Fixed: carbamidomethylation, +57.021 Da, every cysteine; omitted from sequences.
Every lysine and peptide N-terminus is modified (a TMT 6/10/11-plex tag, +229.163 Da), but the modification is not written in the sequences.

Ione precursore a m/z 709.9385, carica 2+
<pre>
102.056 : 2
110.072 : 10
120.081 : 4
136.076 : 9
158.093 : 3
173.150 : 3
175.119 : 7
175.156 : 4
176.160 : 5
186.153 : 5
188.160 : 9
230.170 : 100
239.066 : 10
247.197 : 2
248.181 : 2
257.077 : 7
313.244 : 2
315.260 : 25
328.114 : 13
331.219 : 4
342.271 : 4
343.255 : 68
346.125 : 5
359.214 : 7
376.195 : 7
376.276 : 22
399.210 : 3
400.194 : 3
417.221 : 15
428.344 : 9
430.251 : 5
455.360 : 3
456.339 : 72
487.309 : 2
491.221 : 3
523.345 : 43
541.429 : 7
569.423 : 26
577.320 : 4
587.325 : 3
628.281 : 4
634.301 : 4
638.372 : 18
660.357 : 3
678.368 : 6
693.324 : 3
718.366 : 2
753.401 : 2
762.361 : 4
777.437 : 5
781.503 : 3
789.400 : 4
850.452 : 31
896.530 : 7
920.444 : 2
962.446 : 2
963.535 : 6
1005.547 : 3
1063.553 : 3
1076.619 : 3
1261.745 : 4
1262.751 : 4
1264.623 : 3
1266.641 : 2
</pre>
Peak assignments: 120.081 [imm F], 230.170 [cleaved tag], 315.260 [a1], 328.114 [internal PDD], 343.255 [b1], 376.276 [y1], 428.344 [a2], 456.339 [b2], 523.345 [y2], 541.429 [a3], 569.423 [b3], 638.372 [y3], 753.401 [y4], 781.503 [b5], 850.452 [y5], 896.530 [b6], 963.535 [y6], 1076.619 [y7]
Best hit: LLLPDDFK [0.50]; else LLIPDDFK [0.50]
The sequence fits with Ile and with Leu.
Observed mass: 1417.862 Da

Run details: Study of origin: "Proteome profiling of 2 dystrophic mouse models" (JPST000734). Source species: Mus musculus. Experimental condition: strain: C57BL/6 background; material: tibialis anterior muscle; health: mixed: healthy and Duchenne muscular dystrophy models; multiplexed genotypes: wild type, mdx, mdx52 (3 mice each); fraction: IEF fraction 32. The peptides come from proteins digested with trypsin. Instrument: Q Exactive, HCD.